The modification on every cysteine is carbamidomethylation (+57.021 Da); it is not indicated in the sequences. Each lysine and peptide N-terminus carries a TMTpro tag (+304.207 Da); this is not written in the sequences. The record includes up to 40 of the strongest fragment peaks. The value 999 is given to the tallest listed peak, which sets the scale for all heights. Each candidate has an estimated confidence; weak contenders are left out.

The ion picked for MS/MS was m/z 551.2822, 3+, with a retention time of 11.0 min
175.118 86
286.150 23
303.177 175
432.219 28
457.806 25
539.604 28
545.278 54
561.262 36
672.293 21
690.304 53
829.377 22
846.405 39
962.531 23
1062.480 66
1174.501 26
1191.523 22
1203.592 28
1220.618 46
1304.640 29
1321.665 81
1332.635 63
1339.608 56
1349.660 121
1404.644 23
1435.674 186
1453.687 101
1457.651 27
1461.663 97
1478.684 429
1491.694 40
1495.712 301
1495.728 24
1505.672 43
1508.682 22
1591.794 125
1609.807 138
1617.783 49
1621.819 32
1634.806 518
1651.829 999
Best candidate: RESEREEEQR
Confidence: 0.99
Modified residues: only the fixed ones | Molecular formula: C59[13C]7H111N21[15N]2O26 | Share of listed intensity explained: 47% | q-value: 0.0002 | From protein: Epidermal growth factor receptor substrate 15 (Eps15, P42567) | Location: 862-871 | Order taken from the database: S3-E4
Peak identities:
- 175.118: y1
- 303.177: y2
- 432.219: y3
- 561.262: y4
- 690.304: y5
- 846.405: y6
- 1062.480: y8
- 1191.523: y9
- 962.531: b5
- 1220.618: b7
- 1349.660: b8
- 286.150: y2-NH3
- 672.293: y5-H2O
- 829.377: y6-NH3
- 1174.501: y9-NH3
- 1203.592: b7-NH3
- 1332.635: b8-NH3
- 1321.665: a8
- 545.278: precursor-H2O+++
- 1651.829: precursor

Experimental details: Origin (species): Mus musculus. Sample conditions: material: chondrocytes; extract: total protein (unenriched); fraction: 02. Proteolysis: trypsin. Acquired on Orbitrap Fusion Lumos.